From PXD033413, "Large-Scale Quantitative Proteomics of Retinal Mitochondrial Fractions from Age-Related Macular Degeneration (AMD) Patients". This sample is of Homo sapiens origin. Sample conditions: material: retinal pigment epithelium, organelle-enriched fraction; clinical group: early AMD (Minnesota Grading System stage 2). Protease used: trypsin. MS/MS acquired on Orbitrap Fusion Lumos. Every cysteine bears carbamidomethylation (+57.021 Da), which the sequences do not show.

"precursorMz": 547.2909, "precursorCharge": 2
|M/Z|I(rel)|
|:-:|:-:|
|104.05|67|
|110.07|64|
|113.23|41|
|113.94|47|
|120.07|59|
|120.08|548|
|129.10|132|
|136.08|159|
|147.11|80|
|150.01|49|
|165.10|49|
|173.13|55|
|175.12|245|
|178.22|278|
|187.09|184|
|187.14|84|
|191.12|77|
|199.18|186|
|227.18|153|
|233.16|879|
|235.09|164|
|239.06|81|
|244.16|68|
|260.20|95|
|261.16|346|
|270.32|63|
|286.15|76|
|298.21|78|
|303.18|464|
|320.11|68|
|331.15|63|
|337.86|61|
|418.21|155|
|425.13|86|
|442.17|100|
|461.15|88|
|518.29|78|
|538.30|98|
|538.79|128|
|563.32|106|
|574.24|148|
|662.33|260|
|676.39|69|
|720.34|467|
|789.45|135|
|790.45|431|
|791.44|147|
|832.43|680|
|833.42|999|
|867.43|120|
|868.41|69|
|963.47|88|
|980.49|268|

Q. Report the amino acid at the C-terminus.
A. It is lysine (K).

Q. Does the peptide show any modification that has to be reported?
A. No, nothing to report.

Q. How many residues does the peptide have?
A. 9 residues long.

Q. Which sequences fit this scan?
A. {"LFLSDEELK": "near certain"}

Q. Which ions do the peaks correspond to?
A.
* 833.42 = y7
* 233.16 = a2
* 120.08 = imm(F)
* 720.34 = y6
* 261.16 = b2
* 980.49 = y8
* 129.10 = y1-H2O
* 260.20 = y2
* 461.15 = int SDEE
* 963.47 = y8-NH3
* 147.11 = y1
* 518.29 = y4